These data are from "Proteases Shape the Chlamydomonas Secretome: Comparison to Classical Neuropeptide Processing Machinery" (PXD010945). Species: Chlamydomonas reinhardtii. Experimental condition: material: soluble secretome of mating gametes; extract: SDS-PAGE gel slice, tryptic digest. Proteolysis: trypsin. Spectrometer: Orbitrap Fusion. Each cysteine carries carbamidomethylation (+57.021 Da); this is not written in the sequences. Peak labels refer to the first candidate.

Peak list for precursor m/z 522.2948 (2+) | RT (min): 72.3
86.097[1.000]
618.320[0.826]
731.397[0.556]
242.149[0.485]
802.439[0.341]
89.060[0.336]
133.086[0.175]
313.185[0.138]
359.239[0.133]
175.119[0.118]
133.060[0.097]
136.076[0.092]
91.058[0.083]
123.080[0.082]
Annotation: 175.12 [y1]; 359.24 [y3]; 618.32 [y6]; 731.40 [y7]; 802.44 [y8]; 242.15 [b3]; 313.19 [b4]; 86.10 [L/I immonium]
Leading candidate: AGLALGSDIAR
Match probability: 99%
Mods: none; Formula: C44H78N14O15; Calculated mass: 1042.5771 Da; Matched intensity: 81%; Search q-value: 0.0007; Species: Chlamydomonas reinhardtii; Observed mass: 1042.575 Da